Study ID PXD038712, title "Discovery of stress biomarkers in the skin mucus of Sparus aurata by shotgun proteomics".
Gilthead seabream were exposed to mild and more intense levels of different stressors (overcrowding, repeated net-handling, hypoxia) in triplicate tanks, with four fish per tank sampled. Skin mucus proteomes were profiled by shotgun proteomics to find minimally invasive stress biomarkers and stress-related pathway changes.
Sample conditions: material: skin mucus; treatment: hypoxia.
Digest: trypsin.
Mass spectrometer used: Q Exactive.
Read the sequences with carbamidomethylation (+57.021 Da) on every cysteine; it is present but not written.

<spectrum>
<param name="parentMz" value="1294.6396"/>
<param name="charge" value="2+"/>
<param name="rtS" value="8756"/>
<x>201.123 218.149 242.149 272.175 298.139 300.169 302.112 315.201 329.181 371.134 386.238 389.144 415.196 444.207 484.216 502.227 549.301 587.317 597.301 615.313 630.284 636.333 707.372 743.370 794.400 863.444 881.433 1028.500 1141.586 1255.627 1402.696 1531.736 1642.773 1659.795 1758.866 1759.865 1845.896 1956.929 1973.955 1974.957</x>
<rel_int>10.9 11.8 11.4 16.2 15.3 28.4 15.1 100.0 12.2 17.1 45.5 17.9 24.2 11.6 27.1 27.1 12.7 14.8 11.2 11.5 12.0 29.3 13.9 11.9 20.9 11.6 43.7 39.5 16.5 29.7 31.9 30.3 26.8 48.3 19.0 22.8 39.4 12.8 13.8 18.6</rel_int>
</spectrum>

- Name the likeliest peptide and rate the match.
  IWDSLQSVQEFNLFSSASYAPAK - very strong

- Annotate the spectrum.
  y2-NH3	201.123
y2	218.149
internal-LQ	242.149
a2	272.175
b2	300.169
internal-WD	302.112
y3	315.201
internal-SLQ	329.181
internal-WDS-H2O	371.134
y4	386.238
internal-WDS	389.144
b3	415.196
internal-DSLQ	444.207
b4-H2O	484.216
b4	502.227
y5	549.301
a5	587.317
b5-H2O	597.301
b5	615.313
y6	636.333
y7	707.372
b6	743.370
y8	794.400
y9	881.433
y10	1028.500
y11	1141.586
y12	1255.627
y13	1402.696
y14	1531.736
y15-NH3	1642.773
y15	1659.795
y16	1758.866
y16 isotope	1759.865
y17	1845.896
y18-NH3	1956.929
y18	1973.955
y18 isotope	1974.957

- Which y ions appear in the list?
  y2, y3, y4, y5, y6, y7, y8, y9, y10, y11, y12, y13, y14, y15, y16, y17 and y18.

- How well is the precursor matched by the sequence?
  Computed m/z 1294.6370, giving +2.0 ppm error.

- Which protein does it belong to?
  Serotransferrin (Tf, F2YLA1), residues 270 to 292 (other genes whose proteins hold it: 1).

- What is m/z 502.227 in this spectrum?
  Ion: b4. m/z: 502.227. Corresponds to the first 4 residues (IWDS), charge 1+.